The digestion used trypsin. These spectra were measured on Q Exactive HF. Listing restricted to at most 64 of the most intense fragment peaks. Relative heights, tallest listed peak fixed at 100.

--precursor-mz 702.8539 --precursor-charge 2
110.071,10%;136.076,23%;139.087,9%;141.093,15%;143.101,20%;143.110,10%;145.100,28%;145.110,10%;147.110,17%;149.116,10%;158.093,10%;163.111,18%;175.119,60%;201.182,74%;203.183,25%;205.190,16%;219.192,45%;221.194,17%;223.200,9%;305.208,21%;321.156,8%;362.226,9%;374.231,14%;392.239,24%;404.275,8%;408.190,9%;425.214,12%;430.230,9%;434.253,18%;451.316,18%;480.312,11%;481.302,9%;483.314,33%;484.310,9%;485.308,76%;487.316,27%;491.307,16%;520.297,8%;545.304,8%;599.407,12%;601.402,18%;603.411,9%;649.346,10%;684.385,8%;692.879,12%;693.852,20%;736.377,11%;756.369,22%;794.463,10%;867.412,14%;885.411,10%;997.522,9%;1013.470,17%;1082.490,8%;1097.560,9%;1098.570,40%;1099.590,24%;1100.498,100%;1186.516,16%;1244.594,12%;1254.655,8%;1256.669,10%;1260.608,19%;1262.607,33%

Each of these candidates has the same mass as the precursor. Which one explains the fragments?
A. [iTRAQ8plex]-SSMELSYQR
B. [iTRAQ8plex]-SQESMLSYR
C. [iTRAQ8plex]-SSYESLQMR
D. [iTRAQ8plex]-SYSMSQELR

B
Matched b and y ions by option: 3 for A, 10 for B, 3 for C and 4 for D.

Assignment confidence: secure
Peak labels: 136.076 is Y immonium, 158.093 is y1-NH3+, 175.119 is y1+, 321.156 is y2-NH3+, 392.239 is b1+, 408.190 is y3-NH3+, 425.214 is y3+, 520.297 is b2+, 649.346 is b3+, 693.852 is parent-H2O++, 736.377 is b4+, 756.369 is y6+, 867.412 is b5+, 885.411 is y7+, 1013.470 is y8+